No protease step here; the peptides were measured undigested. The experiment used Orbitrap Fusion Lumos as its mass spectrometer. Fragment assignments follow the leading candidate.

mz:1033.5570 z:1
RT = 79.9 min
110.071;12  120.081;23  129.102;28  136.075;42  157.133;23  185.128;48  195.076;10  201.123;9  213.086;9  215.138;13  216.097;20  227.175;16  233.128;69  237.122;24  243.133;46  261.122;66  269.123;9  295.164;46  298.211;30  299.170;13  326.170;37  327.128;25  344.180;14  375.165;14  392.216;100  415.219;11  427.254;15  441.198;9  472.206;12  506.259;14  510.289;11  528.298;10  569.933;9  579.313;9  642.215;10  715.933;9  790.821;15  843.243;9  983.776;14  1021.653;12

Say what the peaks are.
mz,ion
295.16,y2 +YL
392.22,y3 +P
506.26,y4 +N
185.13,b2 +AL
298.21,b3 +L
427.25,b4 +E
528.30,b5 +T
510.29,b5-H2O
157.13,a2
326.17,internal-LET-H2O
344.18,internal-LET
375.17,internal-NPY
136.08,immonium Y

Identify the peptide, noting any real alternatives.
ALLETNPYL (99%)